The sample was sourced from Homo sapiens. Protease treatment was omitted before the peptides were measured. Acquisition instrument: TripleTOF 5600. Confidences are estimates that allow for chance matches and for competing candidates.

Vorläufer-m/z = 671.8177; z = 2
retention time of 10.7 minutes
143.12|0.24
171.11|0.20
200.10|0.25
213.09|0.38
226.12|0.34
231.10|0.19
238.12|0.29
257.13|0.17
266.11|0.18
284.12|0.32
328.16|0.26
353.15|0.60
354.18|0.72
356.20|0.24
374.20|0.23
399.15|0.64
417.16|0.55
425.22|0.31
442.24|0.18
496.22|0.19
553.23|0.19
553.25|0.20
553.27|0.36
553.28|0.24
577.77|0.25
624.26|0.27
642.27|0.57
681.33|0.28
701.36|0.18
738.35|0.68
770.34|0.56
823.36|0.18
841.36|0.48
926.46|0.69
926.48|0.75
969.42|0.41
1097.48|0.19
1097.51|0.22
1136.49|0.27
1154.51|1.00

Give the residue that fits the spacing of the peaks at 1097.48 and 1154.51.
Between the peaks lies a gap of 57.03, matching glycine (G), for which the residue mass is 57.02.

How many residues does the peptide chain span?
Number of residues: 14.

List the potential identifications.
ETADPGAQAQQGLG
Certainty: secure, 99%

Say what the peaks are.
171.11 is y2-H2O+ | 200.10 is AQ internal | 213.09 is b2-H2O+ | 226.12 is PGA internal | 231.10 is b2+ | 257.13 is QQ internal | 284.12 is b3-H2O+ | 328.16 is QAQ internal | 354.18 is PGAQ internal | 374.20 is y4+ | 399.15 is b4-H2O+ | 417.16 is b4+ | 553.23 is b6-H2O+ | 553.27 is PGAQAQ internal | 624.26 is b7-H2O+ | 642.27 is b7+ | 701.36 is y7+ | 770.34 is b8+ | 823.36 is b9-H2O+ | 841.36 is b9+ | 926.48 is y10+ | 969.42 is b10+ | 1097.48 is b11+ | 1136.49 is b12-H2O+ | 1154.51 is b12+

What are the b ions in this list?
b2, b4, b7, b8, b9, b10, b11 and b12.

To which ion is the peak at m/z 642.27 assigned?
The peak at m/z 642.27 is assigned to b7+, which represents the first 7 residues (ETADPGA), charge 1+.

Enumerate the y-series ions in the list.
y4, y7 and y10.

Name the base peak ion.
Peak m/z 1154.51 -> b12+: the first 12 residues (ETADPGAQAQQG), charge 1+.